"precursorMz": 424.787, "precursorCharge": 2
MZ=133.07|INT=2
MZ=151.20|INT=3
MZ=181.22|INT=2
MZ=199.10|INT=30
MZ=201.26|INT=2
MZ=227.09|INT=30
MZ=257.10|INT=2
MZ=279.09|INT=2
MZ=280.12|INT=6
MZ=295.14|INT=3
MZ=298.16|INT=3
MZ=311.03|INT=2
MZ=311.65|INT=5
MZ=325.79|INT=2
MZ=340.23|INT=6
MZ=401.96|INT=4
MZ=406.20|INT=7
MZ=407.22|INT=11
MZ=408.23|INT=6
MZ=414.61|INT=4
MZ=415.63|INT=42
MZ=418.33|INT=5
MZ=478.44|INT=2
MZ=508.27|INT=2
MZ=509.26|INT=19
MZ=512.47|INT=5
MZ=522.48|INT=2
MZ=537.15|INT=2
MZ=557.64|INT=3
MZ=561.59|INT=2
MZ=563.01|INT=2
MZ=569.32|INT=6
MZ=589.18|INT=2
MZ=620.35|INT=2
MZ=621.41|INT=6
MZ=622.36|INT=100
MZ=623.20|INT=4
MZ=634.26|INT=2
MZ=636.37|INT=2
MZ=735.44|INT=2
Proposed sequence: LIITQVR(+6) (99%)
Mods: a heavy SILAC label on R7
Elemental formula: C32[13C]6H71N11O10
Calculated mass: 847.5587 Da
Intensity explained: 75%
Backbone bonds with an ion: 5 of 6
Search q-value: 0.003
Neutral mass: 847.559 Da
Stretches of unproven order: none
Peaks accounted for: y5 622.36 | parent-H2O^2+ 415.63 | b2 227.09 | a2 199.10 | y4 509.26 | y3 408.23 | y2 280.12 | b3 340.23 | b5 569.32 | y5^2+ 311.65 | y5 13C 623.20 | y1 181.22

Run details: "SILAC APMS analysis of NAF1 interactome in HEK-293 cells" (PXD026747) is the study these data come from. The material is from Homo sapiens. Recorded for this sample: strain: Flp-In T-REx 293; material: cells; time: 3 h induction. Peptides were generated by digestion with trypsin. The peptides were measured on LTQ Orbitrap Elite. MS2 resolution: low (0.5 m/z tolerance).